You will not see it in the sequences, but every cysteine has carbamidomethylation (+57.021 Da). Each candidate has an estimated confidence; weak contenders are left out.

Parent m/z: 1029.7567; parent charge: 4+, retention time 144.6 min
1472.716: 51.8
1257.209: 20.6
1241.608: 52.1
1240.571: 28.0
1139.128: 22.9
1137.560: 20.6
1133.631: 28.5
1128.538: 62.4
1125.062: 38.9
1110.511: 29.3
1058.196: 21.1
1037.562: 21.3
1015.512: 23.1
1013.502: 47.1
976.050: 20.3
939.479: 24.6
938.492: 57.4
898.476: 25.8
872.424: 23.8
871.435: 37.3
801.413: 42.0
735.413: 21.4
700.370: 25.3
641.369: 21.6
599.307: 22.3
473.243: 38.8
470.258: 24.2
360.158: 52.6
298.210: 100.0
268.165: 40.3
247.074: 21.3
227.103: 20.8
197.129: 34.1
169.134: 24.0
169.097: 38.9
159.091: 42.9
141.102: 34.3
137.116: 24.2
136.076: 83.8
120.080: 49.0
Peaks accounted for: 298.210 [y2] | 470.258 [y4] | 599.307 [y5] | 735.413 [y6] | 898.476 [y7] | 1013.502 [y8] | 1128.538 [y9] | 1241.608 [y10] | 1125.062 [y18^2+] | 169.097 [b2] | 268.165 [b3] | 1110.511 [b9] | 141.102 [a2] | 169.134 [int. PV-CO] | 197.129 [int. PV] | 120.080 [Imm-F] | 136.076 [Imm-Y] | 159.091 [Imm-W]
Top candidate: APVMNTWFYITYEK(+8)DPVLYMYQLLDDYK(+8)EGDLR(+10) (confidence 0.90)
Modifications: a heavy SILAC label on K14, a heavy SILAC label on K28 and a heavy SILAC label on R33
Chemical formula: C173[13C]18H277N33[15N]8O55S2
Calculated mass: 4114.9947 Da
Matched intensity: 54%
Source protein: Spindlin-1 (SPIN1, Q9Y657)
Taxon: Homo sapiens
Order not shown by the fragments: A1-P2, M4-Y9, I10-D15, P16-L23, G30-D31, L32-R33

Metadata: Organism of origin: Homo sapiens. Triplex SILAC HEK293T, PP7-tagged RNA baits captured with PCP-3xFLAG on M2 FLAG beads; on-bead DTT reduction and trypsin digestion; 50 cm PepMap C18 nano-LC, 180 min gradient; Orbitrap Fusion. Sample details: strain: HEK293T; material: cells; extract: FLAG pull-down of PP7-tagged RNA. The protease used was trypsin. Run on Orbitrap Fusion, fragmented with HCD.